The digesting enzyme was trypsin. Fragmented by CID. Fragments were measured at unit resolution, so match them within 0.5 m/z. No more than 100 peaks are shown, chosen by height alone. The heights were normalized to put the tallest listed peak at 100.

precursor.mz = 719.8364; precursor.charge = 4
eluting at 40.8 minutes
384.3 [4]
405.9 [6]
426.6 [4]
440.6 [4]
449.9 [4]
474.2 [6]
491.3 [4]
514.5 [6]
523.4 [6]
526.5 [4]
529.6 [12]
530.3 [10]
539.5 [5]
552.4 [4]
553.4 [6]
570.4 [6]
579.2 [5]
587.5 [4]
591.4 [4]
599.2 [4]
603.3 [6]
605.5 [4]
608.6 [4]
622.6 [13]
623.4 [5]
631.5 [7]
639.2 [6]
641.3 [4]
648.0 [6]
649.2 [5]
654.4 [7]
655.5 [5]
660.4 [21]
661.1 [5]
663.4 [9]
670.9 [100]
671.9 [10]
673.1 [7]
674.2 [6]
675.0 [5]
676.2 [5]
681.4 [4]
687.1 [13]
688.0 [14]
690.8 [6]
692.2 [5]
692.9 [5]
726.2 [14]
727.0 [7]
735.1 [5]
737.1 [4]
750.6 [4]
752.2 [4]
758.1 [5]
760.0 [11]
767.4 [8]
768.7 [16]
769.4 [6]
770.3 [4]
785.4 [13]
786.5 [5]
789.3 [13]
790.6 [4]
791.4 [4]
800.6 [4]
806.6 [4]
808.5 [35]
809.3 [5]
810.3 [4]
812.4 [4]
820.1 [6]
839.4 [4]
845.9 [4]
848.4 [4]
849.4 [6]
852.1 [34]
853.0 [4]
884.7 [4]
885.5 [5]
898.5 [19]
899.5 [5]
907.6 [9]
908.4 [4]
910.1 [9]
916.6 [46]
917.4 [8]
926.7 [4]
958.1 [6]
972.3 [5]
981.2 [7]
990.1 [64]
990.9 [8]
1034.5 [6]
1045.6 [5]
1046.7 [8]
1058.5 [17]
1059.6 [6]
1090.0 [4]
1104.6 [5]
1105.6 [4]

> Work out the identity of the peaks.
y5+ 603.3, y6+ 789.3, y9+ 1058.5, y12++ 670.9, y14++ 808.5, y15++ 852.1, y16++ 916.6, y17++ 990.1, y17+++ 660.4, b5+ 570.4, b7+ 785.4, b8+ 898.5, b9+ 1045.6, b13++ 768.7, b16++ 910.1, y16-H2O++ 907.6, b7-H2O+ 767.4, b13-H2O++ 760.0, b7+ isotope 786.5, b8+ isotope 899.5, y9+ isotope 1059.6

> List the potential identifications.
KGQQQQSLM(ox)ESM(ox)QPGKPGDWELEGR [near certain]

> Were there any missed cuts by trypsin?
Count: 1. Location: after K1.

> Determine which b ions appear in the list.
b5, b7, b8, b9, b13 and b16.